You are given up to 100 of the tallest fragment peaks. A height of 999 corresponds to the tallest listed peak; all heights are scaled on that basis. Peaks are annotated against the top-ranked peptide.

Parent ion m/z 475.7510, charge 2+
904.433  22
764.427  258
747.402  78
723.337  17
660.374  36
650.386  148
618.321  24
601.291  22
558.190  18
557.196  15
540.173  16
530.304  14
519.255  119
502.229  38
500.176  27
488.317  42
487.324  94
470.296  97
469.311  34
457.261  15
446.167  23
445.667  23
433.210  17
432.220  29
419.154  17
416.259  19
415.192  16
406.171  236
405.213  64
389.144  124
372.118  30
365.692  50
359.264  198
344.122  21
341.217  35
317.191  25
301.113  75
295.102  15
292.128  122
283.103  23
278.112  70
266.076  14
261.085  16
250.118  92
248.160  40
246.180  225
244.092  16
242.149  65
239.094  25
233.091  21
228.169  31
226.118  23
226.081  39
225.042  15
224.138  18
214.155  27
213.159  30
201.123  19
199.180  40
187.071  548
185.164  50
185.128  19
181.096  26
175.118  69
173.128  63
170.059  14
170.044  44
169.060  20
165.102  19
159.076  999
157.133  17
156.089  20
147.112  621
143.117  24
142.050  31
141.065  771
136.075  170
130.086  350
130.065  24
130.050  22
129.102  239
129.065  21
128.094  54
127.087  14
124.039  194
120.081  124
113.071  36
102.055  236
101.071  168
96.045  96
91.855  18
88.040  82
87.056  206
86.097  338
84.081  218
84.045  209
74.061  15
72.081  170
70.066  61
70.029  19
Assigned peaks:
147.112,y1
246.180,y2
359.264,y3
487.324,y4
650.386,y5
764.427,y6
187.071,b2
301.113,b3
129.102,y1-H2O
130.086,y1-NH3
228.169,y2-H2O
469.311,y4-H2O
470.296,y4-NH3
747.402,y6-NH3
169.060,b2-H2O
283.103,b3-H2O
446.167,b4-H2O
159.076,a2
185.164,internal-LV-CO
213.159,internal-LV
214.155,internal-QL-CO
226.081,internal-EN-H2O
242.149,internal-QL
244.092,internal-EN
250.118,internal-NY-CO
278.112,internal-NY
292.128,internal-YQ
341.217,internal-QLV
405.213,internal-YQL
406.171,internal-NYQ
519.255,internal-NYQL
72.081,imm(V)
84.045,imm(E-H2O)
84.081,imm(K-NH3)
86.097,imm(L/I)
87.056,imm(N)
101.071,imm(Q)
102.055,imm(E)
136.075,imm(Y)
Candidate sequences:
1. GENYQLVK | 99%
Explained intensity: 71%; Bonds covered: 6 of 7; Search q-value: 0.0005; Protein: Fatty acid synthase subunit alpha (FAS2, P19097); Protein positions: 463-470; Species: Saccharomyces cerevisiae; Stretches of unproven order: G1-E2

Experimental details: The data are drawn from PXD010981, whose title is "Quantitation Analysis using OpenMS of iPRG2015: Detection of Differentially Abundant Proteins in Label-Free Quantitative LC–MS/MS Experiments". Sample from Saccharomyces cerevisiae. Recorded for this sample: strain: S288c (ATCC 204508); material: tryptic digest of whole cells with spiked-in protein digests; spike-in mixture: sample 1. The sample was digested using trypsin. Measured on Q Exactive (HCD).